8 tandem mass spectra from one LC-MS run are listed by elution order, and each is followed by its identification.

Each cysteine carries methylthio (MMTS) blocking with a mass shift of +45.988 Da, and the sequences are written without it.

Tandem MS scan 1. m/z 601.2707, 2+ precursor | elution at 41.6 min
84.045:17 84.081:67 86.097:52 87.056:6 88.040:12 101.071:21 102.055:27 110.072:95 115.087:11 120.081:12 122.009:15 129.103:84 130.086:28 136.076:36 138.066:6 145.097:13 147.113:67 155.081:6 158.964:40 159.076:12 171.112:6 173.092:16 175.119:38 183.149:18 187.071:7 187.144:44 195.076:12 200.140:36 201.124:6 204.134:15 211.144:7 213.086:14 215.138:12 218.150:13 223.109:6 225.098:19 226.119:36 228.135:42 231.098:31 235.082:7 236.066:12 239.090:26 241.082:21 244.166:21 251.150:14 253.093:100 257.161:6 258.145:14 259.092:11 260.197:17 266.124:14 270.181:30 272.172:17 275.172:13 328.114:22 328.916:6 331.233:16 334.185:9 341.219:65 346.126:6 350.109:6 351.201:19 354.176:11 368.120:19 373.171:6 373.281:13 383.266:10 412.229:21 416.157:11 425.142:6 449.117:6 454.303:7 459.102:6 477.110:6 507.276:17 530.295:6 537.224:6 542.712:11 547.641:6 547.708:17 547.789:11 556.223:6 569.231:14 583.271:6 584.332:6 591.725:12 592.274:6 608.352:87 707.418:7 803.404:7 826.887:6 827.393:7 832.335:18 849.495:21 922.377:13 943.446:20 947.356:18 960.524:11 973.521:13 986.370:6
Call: EESCVPVHQK
Estimated probability: 0.99
Molecular formula: C49H80N14O17S2
Monoisotopic mass: 1200.5267 Da
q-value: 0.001
Precursor neutral mass: 1200.527 Da
Peak labels: 84.05 [imm. E-18]; 84.08 [imm. K-17]; 101.07 [imm. Q]; 102.06 [a1]; 110.07 [imm. H]; 129.10 [y1-18]; 130.09 [y1-17]; 147.11 [y1]; 231.10 [a2]; 241.08 [b2-18]; 257.16 [y2-18]; 258.15 [y2-17]; 259.09 [b2]; 275.17 [y2]; 328.11 [b3-18]; 334.19 [internal-PVH]; 346.13 [b3]; 412.23 [y3]; 477.11 [b4-18]; 608.35 [y5]; 707.42 [y6]; 943.45 [y8]

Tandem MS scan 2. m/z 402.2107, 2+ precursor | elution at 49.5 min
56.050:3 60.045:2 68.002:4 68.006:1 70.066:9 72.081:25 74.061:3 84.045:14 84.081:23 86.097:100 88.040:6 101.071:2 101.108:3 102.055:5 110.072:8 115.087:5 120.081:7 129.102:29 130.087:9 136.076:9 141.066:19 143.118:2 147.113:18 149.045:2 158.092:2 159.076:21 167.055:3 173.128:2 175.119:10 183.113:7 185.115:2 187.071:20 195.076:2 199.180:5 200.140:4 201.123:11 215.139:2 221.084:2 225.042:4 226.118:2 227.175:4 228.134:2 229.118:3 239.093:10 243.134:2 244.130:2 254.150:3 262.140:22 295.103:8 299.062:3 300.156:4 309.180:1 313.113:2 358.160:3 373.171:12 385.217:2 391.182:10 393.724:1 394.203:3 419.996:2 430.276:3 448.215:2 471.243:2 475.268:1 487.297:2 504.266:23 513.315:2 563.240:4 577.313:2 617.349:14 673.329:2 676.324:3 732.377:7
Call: ADILEDK
Estimated probability: 0.99
Molecular formula: C34H58N8O14
Monoisotopic mass: 802.4072 Da
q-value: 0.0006
Precursor neutral mass: 802.407 Da
Peak labels: 84.05 [imm. E-18]; 84.08 [imm. K-17]; 86.10 [imm. L/I]; 88.04 [imm. D]; 101.11 [imm. K]; 102.06 [imm. E]; 129.10 [y1-18]; 130.09 [y1-17]; 147.11 [y1]; 159.08 [a2]; 187.07 [b2]; 199.18 [internal-IL-28]; 201.12 [internal-DI-28]; 215.14 [internal-LE-28]; 227.18 [internal-IL]; 229.12 [internal-DI]; 243.13 [internal-LE]; 244.13 [y2-18]; 262.14 [y2]; 300.16 [b3]; 309.18 [y5(2+)]; 358.16 [internal-LED]; 373.17 [y3-18]; 391.18 [y3]; 471.24 [internal-DILE]; 504.27 [y4]; 617.35 [y5]; 732.38 [y6]

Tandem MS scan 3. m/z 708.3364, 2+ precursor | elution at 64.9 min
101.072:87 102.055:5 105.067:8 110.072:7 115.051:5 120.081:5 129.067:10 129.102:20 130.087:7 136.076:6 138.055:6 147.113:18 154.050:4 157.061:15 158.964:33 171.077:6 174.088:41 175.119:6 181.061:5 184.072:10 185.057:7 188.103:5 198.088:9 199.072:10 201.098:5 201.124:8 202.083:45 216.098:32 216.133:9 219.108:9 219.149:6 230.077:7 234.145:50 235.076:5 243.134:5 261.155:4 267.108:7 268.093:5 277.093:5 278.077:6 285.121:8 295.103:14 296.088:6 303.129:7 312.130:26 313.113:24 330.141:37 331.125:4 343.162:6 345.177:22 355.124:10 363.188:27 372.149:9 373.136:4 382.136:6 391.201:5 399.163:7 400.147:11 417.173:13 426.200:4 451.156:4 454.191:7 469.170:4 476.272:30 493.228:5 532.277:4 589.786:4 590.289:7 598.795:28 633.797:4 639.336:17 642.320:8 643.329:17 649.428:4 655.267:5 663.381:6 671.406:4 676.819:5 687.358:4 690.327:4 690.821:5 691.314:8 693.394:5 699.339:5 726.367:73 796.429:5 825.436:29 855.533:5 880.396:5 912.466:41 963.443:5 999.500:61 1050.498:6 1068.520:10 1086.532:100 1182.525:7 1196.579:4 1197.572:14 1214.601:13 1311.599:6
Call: NSQSSSVSYLESK
Estimated probability: 0.99
Molecular formula: C58H94N16O25
Monoisotopic mass: 1414.6576 Da
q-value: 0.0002
Precursor neutral mass: 1414.658 Da
Peak labels: 101.07 [imm. Q]; 102.06 [imm. E]; 129.10 [y1-18]; 130.09 [y1-17]; 136.08 [imm. Y]; 147.11 [y1]; 174.09 [a2]; 184.07 [b2-18]; 185.06 [b2-17]; 188.10 [internal-SQ-28]; 198.09 [internal-SQ-18]; 202.08 [b2]; 216.10 [internal-SQ]; 216.13 [y2-18]; 234.15 [y2]; 243.13 [internal-LE]; 285.12 [internal-SQS-18]; 303.13 [internal-SQS]; 312.13 [b3-18]; 313.11 [b3-17]; 330.14 [b3]; 345.18 [y3-18]; 363.19 [y3]; 399.16 [b4-18]; 400.15 [b4-17]; 417.17 [b4]; 476.27 [y4]; 493.23 [internal-SYLE]; 598.80 [y11-18(2+)]; 639.34 [y5]; 726.37 [y6]; 825.44 [y7]; 912.47 [y8]; 999.50 [y9]; 1068.52 [y10-18]; 1086.53 [y10]; 1182.53 [b11]; 1196.58 [y11-18]; 1197.57 [y11-17]; 1214.60 [y11]

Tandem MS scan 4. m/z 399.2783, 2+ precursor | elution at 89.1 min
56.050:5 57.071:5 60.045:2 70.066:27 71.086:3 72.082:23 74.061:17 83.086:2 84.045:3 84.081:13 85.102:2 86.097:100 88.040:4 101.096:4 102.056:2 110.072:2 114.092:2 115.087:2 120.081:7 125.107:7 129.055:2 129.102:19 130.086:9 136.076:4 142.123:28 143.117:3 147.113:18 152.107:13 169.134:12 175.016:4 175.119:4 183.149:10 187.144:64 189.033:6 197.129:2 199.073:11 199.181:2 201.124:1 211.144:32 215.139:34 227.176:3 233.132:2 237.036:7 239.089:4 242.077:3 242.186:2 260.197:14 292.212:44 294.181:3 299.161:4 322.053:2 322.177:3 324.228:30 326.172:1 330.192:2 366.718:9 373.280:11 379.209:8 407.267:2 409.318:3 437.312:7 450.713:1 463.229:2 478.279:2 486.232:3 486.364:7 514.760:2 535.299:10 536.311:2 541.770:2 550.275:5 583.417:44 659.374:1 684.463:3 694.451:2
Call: LTPLILK
Estimated probability: 0.90
Molecular formula: C39H72N8O9
Monoisotopic mass: 796.5422 Da
Precursor neutral mass: 796.542 Da
Peak labels: 70.07 [imm. P]; 74.06 [imm. T]; 84.08 [imm. K-17]; 86.10 [imm. L/I]; 129.10 [y1-18]; 130.09 [y1-17]; 147.11 [y1]; 183.15 [internal-PL-28]; 187.14 [a2]; 197.13 [b2-18]; 199.18 [internal-LI-28]; 211.14 [internal-PL]; 215.14 [b2]; 227.18 [internal-LI]; 242.19 [y2-18]; 260.20 [y2]; 292.21 [y5(2+)]; 294.18 [b3-18]; 324.23 [internal-PLI]; 373.28 [y3]; 407.27 [b4-18]; 437.31 [internal-PLIL]; 486.36 [y4]; 583.42 [y5]; 684.46 [y6]
Apparently also in the isolation window: DCGVGFR (2+), giving 175.12 [y1]; 322.05 [b3]; 379.21 [y3]; 478.28 [y4]; 535.30 [y5]

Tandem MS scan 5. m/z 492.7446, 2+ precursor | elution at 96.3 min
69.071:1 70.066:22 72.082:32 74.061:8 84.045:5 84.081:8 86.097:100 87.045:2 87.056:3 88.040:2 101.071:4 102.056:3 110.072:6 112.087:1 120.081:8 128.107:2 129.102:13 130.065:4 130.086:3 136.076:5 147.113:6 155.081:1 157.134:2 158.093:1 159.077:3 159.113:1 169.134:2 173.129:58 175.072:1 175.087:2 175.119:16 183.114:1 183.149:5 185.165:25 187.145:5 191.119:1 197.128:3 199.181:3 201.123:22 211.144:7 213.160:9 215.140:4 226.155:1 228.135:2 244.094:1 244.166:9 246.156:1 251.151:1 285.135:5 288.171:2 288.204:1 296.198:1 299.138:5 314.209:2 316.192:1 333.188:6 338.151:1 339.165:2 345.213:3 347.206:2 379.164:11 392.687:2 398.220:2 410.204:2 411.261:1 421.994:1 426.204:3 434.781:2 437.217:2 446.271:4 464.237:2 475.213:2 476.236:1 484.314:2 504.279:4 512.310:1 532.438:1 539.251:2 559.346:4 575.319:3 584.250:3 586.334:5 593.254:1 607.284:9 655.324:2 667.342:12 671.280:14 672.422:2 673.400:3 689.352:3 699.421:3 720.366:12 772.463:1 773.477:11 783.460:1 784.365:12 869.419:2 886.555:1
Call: SIISM(ox)FDR
Estimated probability: 0.99
Molecular formula: C42H69N11O14S
Monoisotopic mass: 983.4746 Da
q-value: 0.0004
Precursor neutral mass: 983.475 Da
Peak labels: 86.10 [imm. L/I]; 88.04 [imm. D]; 112.09 [imm. R-17]; 120.08 [imm. F]; 158.09 [y1-17]; 173.13 [a2]; 175.12 [y1]; 183.11 [b2-18]; 201.12 [b2]; 296.20 [b3-18]; 314.21 [b3]; 392.69 [y6(2+)]; 437.22 [y3]; 584.25 [y4]; 607.28 [y5-64]; 671.28 [y5]; 720.37 [y6-64]; 784.37 [y6]

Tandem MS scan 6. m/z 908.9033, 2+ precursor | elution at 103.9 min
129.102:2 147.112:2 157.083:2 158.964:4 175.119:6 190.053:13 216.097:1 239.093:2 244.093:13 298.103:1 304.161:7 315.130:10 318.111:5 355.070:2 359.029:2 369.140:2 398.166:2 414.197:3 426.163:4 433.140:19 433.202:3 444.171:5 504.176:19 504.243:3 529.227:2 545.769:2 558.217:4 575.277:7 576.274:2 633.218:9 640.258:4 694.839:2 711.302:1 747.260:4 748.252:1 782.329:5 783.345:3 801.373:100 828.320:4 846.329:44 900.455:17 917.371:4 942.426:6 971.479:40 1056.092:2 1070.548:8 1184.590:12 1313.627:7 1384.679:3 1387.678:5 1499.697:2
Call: (ac)-M(ox)QDAENVAVPEAAEER
Estimated probability: 0.99
Molecular formula: C73H117N21O31S
Monoisotopic mass: 1815.7945 Da
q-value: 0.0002
Precursor neutral mass: 1815.792 Da
Peak labels: 175.12 [y1]; 190.05 [b1]; 216.10 [internal-QD-28]; 244.09 [internal-QD]; 304.16 [y2]; 315.13 [internal-QDA]; 318.11 [b2]; 369.14 [b3-64]; 414.20 [internal-AENV]; 433.14 [b3]; 433.20 [y3]; 444.17 [internal-QDAE]; 504.18 [b4]; 504.24 [y4]; 575.28 [y5]; 633.22 [b5]; 747.26 [b6]; 782.33 [b7-64]; 801.37 [y7]; 828.32 [b7-18]; 846.33 [b7]; 917.37 [b8]; 971.48 [y9]; 1070.55 [y10]; 1184.59 [y11]; 1313.63 [y12]; 1384.68 [y13]; 1499.70 [y14]

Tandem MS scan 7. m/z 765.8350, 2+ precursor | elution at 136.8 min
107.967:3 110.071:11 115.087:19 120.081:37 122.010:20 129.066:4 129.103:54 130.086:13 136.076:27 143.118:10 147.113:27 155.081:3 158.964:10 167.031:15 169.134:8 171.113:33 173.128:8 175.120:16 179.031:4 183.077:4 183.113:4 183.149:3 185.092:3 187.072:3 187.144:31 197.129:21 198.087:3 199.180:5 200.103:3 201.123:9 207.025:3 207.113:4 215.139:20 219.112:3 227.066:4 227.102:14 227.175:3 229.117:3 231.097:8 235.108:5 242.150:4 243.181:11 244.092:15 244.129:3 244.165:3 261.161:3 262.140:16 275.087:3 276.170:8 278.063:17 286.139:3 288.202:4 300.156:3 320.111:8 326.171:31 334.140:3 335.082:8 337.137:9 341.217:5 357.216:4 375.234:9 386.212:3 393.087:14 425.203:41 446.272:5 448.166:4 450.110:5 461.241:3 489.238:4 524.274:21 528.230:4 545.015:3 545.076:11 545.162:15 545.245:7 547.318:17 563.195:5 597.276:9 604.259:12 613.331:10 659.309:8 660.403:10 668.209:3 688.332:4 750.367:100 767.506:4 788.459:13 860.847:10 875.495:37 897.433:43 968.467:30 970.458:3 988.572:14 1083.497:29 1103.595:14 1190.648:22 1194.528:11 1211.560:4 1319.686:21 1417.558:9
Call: LGCQDAFPEVYDK
Estimated probability: 0.99
Molecular formula: C67H99N15O22S2
Monoisotopic mass: 1529.6531 Da
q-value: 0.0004
Precursor neutral mass: 1529.655 Da
Peak labels: 120.08 [imm. F]; 129.10 [y1-18]; 130.09 [y1-17]; 136.08 [imm. Y]; 143.12 [a2]; 147.11 [y1]; 171.11 [b2]; 244.13 [y2-18]; 262.14 [y2]; 320.11 [b3]; 326.17 [internal-PEV]; 334.14 [internal-DAF]; 335.08 [internal-GCQ]; 393.09 [internal-CQD]; 425.20 [y3]; 448.17 [b4]; 450.11 [internal-GCQD]; 524.27 [y4]; 563.20 [b5]; 597.28 [y10-18(2+)]; 604.26 [internal-PEVYD]; 750.37 [y6]; 897.43 [y7]; 968.47 [y8]; 1083.50 [y9]; 1194.53 [y10-17]; 1211.56 [y10]; 1417.56 [y12]

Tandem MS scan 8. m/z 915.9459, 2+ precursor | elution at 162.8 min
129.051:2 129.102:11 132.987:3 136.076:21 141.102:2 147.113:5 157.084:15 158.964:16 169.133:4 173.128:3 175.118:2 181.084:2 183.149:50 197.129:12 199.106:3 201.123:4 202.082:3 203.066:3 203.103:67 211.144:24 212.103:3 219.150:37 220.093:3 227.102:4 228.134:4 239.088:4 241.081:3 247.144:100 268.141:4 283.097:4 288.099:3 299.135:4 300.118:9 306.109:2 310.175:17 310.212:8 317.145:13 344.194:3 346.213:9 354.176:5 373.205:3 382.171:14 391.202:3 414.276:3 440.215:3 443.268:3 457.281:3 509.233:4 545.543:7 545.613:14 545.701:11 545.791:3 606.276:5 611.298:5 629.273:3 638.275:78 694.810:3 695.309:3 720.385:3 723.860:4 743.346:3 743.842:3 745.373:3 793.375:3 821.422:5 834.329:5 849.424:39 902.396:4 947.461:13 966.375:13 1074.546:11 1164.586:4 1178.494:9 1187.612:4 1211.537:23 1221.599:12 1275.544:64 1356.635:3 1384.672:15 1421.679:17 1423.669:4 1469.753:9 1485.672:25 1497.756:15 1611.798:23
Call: VFVPLPGSTVM(ox)LCDYK
Estimated probability: 0.99
Molecular formula: C83H131N17O23S3
Monoisotopic mass: 1829.8766 Da
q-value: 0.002
Precursor neutral mass: 1829.877 Da
Peak labels: 129.10 [y1-18]; 136.08 [imm. Y]; 147.11 [y1]; 219.15 [a2]; 247.14 [b2]; 310.18 [y2]; 310.21 [internal-VPL]; 346.21 [b3]; 443.27 [b4]; 457.28 [internal-FVPL]; 606.28 [y11-64(2+)]; 629.27 [y11-18(2+)]; 638.28 [y11(2+)]; 694.81 [y12(2+)]; 695.31 [y12(2+) 13C]; 743.35 [y13(2+)]; 743.84 [y13(2+) 13C]; 834.33 [y6]; 1178.49 [y10]; 1275.54 [y11]; 1421.68 [y13-64]; 1485.67 [y13]

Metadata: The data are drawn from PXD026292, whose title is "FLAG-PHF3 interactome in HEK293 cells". Source species: Homo sapiens. Proteins were subjected to digestion with trypsin. The measurements used Q Exactive as the mass spectrometer and HCD for fragmentation.